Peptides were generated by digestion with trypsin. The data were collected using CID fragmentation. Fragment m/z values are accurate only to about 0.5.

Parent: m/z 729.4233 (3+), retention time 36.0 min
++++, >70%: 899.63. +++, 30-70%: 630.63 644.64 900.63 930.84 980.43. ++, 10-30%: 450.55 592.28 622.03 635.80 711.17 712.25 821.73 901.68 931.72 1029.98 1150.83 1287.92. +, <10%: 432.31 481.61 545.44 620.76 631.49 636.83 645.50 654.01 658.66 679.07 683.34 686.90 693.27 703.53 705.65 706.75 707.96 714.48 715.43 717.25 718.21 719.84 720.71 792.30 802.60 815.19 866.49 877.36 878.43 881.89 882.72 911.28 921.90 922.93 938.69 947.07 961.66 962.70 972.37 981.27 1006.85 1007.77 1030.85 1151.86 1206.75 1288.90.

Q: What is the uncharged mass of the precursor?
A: By the relation M = (m/z − 1.00728) × 3, M is 2185.248 Da.

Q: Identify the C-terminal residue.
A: It is arginine (R).

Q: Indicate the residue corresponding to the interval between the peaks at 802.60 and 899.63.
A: The gap equals 97.03 and corresponds to proline (P), which has a residue mass of 97.05.

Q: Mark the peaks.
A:
y5 545.44
y7 +AW 802.60
y8 +P 899.63
y8++ 450.55
y13++ 683.34
y17++ 930.84
y18++ +V 980.43
y19++ +V 1029.98
b11 1150.83
b12 +H 1287.92
b12++ 644.64
b13++ +P 693.27
b15++ +AW 821.73
y6-NH3 714.48
b19++ or b9 1006.85
y8 isotope 900.63
b11 isotope 1151.86
b12 isotope 1288.90

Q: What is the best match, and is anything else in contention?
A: KVVPLREALSGHPAWLSGLR
Confidence: 99%
Could also be: none close

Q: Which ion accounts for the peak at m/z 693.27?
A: At m/z 693.27: b13++, corresponding to the first 13 residues (KVVPLREALSGHP), charge 2+.

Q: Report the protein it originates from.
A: Adenosine 5'-phosphosulfate reductase 1 (cysH, P94498), residues 125 to 144.